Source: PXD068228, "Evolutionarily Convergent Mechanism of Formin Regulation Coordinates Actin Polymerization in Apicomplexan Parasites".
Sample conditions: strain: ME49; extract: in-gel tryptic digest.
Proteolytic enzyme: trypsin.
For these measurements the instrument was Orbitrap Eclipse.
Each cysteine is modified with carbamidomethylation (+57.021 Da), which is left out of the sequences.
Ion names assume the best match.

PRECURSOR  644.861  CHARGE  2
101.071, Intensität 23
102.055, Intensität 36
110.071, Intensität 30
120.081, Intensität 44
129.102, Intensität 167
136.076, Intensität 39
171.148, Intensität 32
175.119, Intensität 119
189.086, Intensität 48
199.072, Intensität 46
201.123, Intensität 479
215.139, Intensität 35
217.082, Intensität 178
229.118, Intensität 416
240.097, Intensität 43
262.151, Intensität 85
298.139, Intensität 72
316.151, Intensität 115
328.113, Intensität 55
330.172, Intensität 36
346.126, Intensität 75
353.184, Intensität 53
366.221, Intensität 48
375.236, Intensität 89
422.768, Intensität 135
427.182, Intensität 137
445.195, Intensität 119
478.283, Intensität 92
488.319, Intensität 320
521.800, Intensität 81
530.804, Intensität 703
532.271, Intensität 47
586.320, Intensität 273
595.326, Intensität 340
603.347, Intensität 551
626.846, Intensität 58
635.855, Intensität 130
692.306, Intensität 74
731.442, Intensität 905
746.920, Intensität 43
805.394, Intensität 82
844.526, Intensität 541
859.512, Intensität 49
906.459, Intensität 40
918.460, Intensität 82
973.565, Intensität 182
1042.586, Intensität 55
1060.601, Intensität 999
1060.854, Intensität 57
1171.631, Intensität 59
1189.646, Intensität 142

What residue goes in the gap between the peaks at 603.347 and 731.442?
The two peaks differ by 128.095; this matches lysine (K), residue mass 128.095.

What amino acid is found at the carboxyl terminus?
The residue is arginine (R).

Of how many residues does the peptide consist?
The peptide has 11 residues.

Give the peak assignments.
175.119  y(1) +R
262.151  y(2) +S
375.236  y(3) +I
488.319  y(4) +L
603.347  y(5) +D
731.442  y(6) +K
366.221  y(6)^2
844.526  y(7) +I
422.768  y(7)^2
973.565  y(8) +E
1060.601  y(9) +S
530.804  y(9)^2
1189.646  y(10) +E
595.326  y(10)^2
229.118  b(2) +VE
316.151  b(3) +S
445.195  b(4) +E
586.320  y(5)-17
478.283  y(8)-18^2
1042.586  y(9)-18
521.800  y(9)-18^2
1171.631  y(10)-18
298.139  b(3)-18
427.182  b(4)-18
201.123  a(2)
635.855  precursor-18^2
189.086  int. ES-28
199.072  int. ES-18
217.082  int. ES
328.113  int. ESE-18
346.126  int. ESE
102.055  E immonium

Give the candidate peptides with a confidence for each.
VESEIKDLISR
Reliability: 99%

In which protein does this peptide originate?
Rhoptry kinase family protein ROP39 (ROP39, S8F1L0), residues 530 to 540.

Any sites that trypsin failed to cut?
Total missed: 1 (after K6).

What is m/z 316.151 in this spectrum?
It is b(3) at m/z 316.151: the first 3 residues (VES), charge 1+.

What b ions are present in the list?
b2, b3 and b4.